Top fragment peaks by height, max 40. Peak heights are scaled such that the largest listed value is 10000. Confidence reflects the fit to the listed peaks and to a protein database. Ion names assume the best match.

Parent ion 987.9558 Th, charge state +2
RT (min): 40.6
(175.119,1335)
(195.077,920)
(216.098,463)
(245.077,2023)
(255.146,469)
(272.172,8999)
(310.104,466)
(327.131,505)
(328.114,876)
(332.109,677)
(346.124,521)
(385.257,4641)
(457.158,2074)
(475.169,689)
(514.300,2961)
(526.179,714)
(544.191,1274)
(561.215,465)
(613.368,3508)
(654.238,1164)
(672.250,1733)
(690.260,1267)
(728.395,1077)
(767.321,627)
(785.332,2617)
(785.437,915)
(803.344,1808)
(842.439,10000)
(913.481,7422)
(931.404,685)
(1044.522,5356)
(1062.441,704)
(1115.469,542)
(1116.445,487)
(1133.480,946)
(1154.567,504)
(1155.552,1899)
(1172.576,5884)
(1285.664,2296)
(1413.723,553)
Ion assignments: y1 (175.12), y2 (272.17), y3 (385.26), y4 (514.30), y5 (613.37), y6 (728.40), y8 (842.44), y9 (913.48), y10 (1044.52), y11 (1172.58), y12 (1285.66), y13 (1413.72), b3 (346.12), b4 (475.17), b6 (690.26), b7 (803.34), b8 (931.40), b9 (1062.44), b10 (1133.48), y2-NH3 (255.15), y11-H2O (1154.57), y11-NH3 (1155.55), b3-H2O (328.11), b4-H2O (457.16), b5-H2O (544.19), b6-H2O (672.25), b7-H2O (785.33), b10-H2O (1115.47), b10-NH3 (1116.45), int SQ (216.10), int DE (245.08), int DES (332.11)
Best candidate: ETDESQIQMAGGDVELPR (99%)
Elemental formula: C80H131N23O33S; Protein match: Complexin-3 (CPLX3, Q8WVH0); Location: 86-103; Protein's organism: Homo sapiens; Order not fixed by the main ion series: E1-D3

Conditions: Organism: Homo sapiens. These are HCD spectra.